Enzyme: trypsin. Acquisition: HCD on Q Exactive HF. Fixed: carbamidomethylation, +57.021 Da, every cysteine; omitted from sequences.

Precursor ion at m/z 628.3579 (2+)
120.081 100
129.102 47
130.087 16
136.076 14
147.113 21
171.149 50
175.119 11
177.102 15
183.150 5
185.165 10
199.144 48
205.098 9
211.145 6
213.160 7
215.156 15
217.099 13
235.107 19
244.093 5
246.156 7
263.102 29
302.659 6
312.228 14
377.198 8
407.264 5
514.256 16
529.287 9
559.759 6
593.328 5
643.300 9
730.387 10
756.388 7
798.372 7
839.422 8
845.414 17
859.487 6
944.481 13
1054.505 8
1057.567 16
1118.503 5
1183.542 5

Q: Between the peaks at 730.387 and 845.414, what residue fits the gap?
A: Difference 115.027, in line with aspartate (D) (residue mass 115.027).

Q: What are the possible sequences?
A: VVLVDHADFLK
Probability correct: 99%

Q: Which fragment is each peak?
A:
- F immonium, 120.081
- y(1)-H2O, 129.102
- y(1)-NH3, 130.087
- y(1), 147.113
- a(2), 171.149
- internal VL-CO, 185.165
- b(2), 199.144
- internal VL, 213.160
- internal DF-CO, 235.107
- internal DF, 263.102
- b(3), 312.228
- y(3), 407.264
- y(9)²⁺, 529.287
- y(5), 593.328
- y(6), 730.387
- y(7), 845.414
- y(8), 944.481
- y(9), 1057.567

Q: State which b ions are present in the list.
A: b2 and b3.

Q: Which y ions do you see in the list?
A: y1, y3, y5, y6, y7, y8 and y9.

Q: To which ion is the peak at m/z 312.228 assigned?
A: That's b(3) at m/z 312.228, in other words the first 3 residues (VVL), charge 1+.

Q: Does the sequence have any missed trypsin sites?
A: The peptide contains none.